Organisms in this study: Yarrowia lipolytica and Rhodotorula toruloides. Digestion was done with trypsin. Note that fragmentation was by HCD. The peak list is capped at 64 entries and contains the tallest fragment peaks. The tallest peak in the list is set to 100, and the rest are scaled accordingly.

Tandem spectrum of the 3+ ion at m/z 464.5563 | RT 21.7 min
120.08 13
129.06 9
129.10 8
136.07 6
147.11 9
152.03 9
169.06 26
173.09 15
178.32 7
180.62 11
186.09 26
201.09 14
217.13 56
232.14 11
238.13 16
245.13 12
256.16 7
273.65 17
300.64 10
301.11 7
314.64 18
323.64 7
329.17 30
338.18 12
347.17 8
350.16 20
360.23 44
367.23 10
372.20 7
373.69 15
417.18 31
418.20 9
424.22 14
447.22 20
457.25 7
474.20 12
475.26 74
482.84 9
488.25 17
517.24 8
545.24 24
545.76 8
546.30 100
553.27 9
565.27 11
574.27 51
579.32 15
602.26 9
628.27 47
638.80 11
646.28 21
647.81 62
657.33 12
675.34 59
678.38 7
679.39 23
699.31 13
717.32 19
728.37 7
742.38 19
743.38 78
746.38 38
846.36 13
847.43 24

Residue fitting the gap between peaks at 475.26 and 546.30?
Between the peaks lies a gap of 71.04, matching alanine (A), for which the residue mass is 71.04.

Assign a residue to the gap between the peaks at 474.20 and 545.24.
Gap of 71.04 observed, consistent with residue mass 71.04 for alanine (A).

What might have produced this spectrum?
PFGDGATAEADGRK
Confidence in the match: 0.99

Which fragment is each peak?
y1 147.11, y3 360.23, y3^2 180.62, y4 475.26, y4^2 238.13, y5 546.30, y5^2 273.65, y6 675.34, y6^2 338.18, y7 746.38, y7^2 373.69, y8 847.43, y8^2 424.22, y10^2 488.25, y11^2 545.76, y12^2 574.27, y13^2 647.81, b2 245.13, b4 417.18, b5 474.20, b6 545.24, b7 646.28, b8 717.32, b9 846.36, y1-H2O 129.10, y4-H2O 457.25, y6-H2O 657.33, y6-H2O^2 329.17, y7-H2O 728.37, y12-H2O^2 565.27, y13-H2O^2 638.80, b7-H2O 628.27, b8-H2O 699.31, a2 217.13, a6 517.24, int. GA 129.06, int. AT 173.09, int. AE 201.09, int. GDGA 301.11, F immonium 120.08

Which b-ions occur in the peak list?
b2, b4, b5, b6, b7, b8 and b9.

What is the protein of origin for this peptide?
RHTO0S28e00892g1_1 (RHTO0S_28e00892g, A0A061BNP0, Rhodotorula toruloides), residues 261 to 274 (other genes whose proteins hold it: 2).

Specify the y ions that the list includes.
y1, y3, y4, y5, y6, y7, y8, y10, y11, y12 and y13.

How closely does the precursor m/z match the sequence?
The expected m/z is 464.5565, making the error -0.5 ppm.